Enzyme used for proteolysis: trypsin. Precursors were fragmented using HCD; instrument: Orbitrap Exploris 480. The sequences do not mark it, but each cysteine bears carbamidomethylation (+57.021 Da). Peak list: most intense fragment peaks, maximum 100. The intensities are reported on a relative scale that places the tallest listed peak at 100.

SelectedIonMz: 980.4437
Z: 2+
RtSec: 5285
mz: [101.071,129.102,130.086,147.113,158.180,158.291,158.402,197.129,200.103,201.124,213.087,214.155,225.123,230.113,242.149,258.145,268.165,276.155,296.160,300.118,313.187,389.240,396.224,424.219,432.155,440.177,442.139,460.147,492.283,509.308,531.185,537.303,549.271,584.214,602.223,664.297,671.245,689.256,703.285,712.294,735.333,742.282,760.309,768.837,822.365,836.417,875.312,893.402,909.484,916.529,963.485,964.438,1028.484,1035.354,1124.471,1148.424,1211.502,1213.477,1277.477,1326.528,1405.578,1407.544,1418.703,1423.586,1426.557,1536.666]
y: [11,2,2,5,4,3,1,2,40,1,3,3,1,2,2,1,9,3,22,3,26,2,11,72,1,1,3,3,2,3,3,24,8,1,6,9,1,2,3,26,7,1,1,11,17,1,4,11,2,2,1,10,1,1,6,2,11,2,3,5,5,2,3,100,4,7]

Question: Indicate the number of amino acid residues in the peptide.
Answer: It has 18 residues.

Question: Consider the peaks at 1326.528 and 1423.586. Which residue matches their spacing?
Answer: The residue matching the gap of 97.058 is proline (P), residue mass 97.053.

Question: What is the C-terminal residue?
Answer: K, that is, lysine.

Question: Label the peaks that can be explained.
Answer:
147.113  y1
276.155  y2
389.240  y3
549.271  y4
664.297  y5
735.333  y6
822.365  y7
893.402  y8
964.438  y9
1124.471  y10
1211.502  y11
1326.528  y12
1423.586  y13
712.294  y13++
1536.666  y14
768.837  y14++
225.123  b2
296.160  b3
424.219  b4
537.303  b5
836.417  b8
129.102  y1-H2O
130.086  y1-NH3
258.145  y2-H2O
1405.578  y13-H2O
703.285  y13-H2O++
197.129  a2
268.165  a3
396.224  a4
509.308  a5
200.103  int(AQ)
213.087  int(PD)
214.155  int(QL-CO)
230.113  int(AAS)
242.149  int(QL)
300.118  int(PDS)
313.187  int(LAQ)
460.147  int(PDSC)
531.185  int(PDSCA)
602.223  int(PDSCAA)
101.071  imm(Q)

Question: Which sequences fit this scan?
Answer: [Gln->pyro-Glu]-QLAQLPDSCAASADCLEK 99%

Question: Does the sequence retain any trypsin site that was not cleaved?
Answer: None.

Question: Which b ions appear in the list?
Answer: b2, b3, b4, b5 and b8.

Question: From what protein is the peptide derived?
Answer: Glutamine synthetase (DWX27_13175, A0A412P7W7, Bacteroides intestinalis), residues 430 to 447 (shared; other genes: 4).